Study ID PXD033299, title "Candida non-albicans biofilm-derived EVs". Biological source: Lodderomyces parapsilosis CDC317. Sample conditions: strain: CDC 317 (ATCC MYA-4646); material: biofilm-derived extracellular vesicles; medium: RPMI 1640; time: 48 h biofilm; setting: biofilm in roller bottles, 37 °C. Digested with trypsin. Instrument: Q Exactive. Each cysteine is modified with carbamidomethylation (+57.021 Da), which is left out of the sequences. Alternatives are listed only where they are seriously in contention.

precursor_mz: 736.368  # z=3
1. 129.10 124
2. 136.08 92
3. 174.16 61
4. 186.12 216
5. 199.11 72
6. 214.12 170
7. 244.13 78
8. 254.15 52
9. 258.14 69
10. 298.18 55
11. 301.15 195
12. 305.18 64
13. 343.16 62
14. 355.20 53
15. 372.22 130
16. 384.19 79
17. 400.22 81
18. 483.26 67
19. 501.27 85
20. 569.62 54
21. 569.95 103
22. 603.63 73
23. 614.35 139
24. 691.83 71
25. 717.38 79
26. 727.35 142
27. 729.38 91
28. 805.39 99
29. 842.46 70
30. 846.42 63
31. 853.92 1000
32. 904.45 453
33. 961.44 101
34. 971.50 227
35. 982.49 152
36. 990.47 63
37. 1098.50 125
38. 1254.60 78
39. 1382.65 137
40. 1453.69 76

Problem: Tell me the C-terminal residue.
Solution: Lysine [K].

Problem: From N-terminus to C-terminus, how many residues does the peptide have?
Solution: Number of residues: 24.

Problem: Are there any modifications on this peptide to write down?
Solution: Negative.

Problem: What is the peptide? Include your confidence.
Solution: SGVGVTPGVAGAGVHDEPISDASK 99%

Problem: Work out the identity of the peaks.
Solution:
| m/z | ion |
|---|---|
| 129.10 | y1-H2O |
| 199.11 | TP internal |
| 214.12 | GVG internal |
| 244.13 | b3 |
| 254.15 | PGV internal |
| 258.14 | GVT internal |
| 298.18 | VTP internal |
| 301.15 | b4 |
| 305.18 | y3 |
| 355.20 | GVTP internal |
| 372.22 | a5 |
| 400.22 | b5 |
| 483.26 | b6-H2O |
| 501.27 | b6 |
| 691.83 | y14++ |
| 717.38 | y7 |
| 727.35 | y15++ |
| 805.39 | y17++ |
| 846.42 | y8 |
| 853.92 | y18++ |
| 904.45 | y19++ |
| 961.44 | y9 |
| 982.49 | y21++ |
| 1098.50 | y10 |
| 1254.60 | y12 |
| 1382.65 | y14 |
| 1453.69 | y15 |